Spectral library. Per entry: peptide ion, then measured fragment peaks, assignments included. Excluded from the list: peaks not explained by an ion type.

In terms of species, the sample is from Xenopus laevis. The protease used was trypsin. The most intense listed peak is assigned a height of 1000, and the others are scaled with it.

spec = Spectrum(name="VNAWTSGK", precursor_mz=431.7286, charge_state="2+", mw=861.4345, Mz=np.array([763.384, 746.341, 649.338, 578.301, 561.257, 473.216, 392.214, 374.201, 291.163, 273.154, 214.119, 204.133, 197.094, 186.125, 159.094, 147.109, 129.103, 84.082]), RelativeIntensity=np.array([494, 123, 481, 298, 147, 93, 1000, 80, 354, 87, 521, 286, 154, 178, 107, 89, 210, 80]), label=["y7", "y7-NH3", "y6", "y5", "y5-NH3", "internal NAWT", "y4", "y4-H2O", "y3", "y3-H2O", "b2", "y2", "b2-NH3", "a2", "W immonium", "y1", "y1-H2O", "K-NH3 immonium"])
Match probability: 99%